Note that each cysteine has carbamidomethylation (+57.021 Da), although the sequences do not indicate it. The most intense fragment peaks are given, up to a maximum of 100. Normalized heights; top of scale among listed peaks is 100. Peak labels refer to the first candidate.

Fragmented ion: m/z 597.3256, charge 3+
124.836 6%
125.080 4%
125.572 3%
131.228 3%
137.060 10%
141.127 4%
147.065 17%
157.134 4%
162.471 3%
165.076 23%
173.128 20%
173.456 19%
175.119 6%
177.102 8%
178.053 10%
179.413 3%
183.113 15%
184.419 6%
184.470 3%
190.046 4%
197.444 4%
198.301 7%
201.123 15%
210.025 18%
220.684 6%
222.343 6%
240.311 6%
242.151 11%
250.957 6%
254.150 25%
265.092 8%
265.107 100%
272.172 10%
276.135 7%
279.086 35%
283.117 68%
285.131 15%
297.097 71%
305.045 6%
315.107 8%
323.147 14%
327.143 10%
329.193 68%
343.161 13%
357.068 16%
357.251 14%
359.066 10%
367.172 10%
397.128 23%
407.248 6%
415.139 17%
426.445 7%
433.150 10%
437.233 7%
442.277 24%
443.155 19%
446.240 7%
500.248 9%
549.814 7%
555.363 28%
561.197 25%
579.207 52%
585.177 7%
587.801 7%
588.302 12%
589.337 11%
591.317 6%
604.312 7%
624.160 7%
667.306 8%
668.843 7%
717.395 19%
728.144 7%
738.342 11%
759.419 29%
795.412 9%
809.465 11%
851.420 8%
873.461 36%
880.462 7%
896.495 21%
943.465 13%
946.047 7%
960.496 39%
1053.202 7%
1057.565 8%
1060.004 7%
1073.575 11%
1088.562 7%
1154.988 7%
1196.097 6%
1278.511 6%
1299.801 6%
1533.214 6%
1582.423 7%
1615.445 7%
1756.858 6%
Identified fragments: [(173.128, "a2"), (175.119, "y1"), (183.113, "b2-H2O"), (201.123, "b2"), (242.151, "internal-ALG"), (254.150, "b3-H2O"), (272.172, "y2"), (329.193, "y3"), (437.233, "y8^2+"), (442.277, "y4"), (446.240, "internal-LGFQ"), (555.363, "y5"), (589.337, "b6"), (591.317, "prec-H2O^3+"), (717.395, "b7"), (759.419, "y7"), (809.465, "y8-CH4SO"), (873.461, "y8"), (896.495, "y9-CH4SO"), (943.465, "y9-NH3"), (960.496, "y9"), (1073.575, "y10"), (1088.562, "b11")]
Ranked matches:
1. VTALGFQLSNGM(+15.99)LIGPR (confident, 99%)
PTMs: oxidation on M12
Precursor mass error: -0.4 ppm
Cleavages seen: 12 of 16
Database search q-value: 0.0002
Protein: Fructose-1,6-bisphosphate aldolase/phosphatase (fbp, A0A916NZ79)
Protein positions: 290-306
Organism: Dehalococcoides mccartyi
Residues the ladder does not order: V1-T2, A3-F6

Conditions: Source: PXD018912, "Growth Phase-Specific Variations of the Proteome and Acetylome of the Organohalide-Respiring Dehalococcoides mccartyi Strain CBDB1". Source species: Dehalococcoides mccartyi CBDB1. Recorded for this sample: strain: CBDB1; material: cells; medium: carbonate-buffered synthetic medium with acetate, hydrogen and 1,2,3-trichlorobenzene. Digestion protease: trypsin.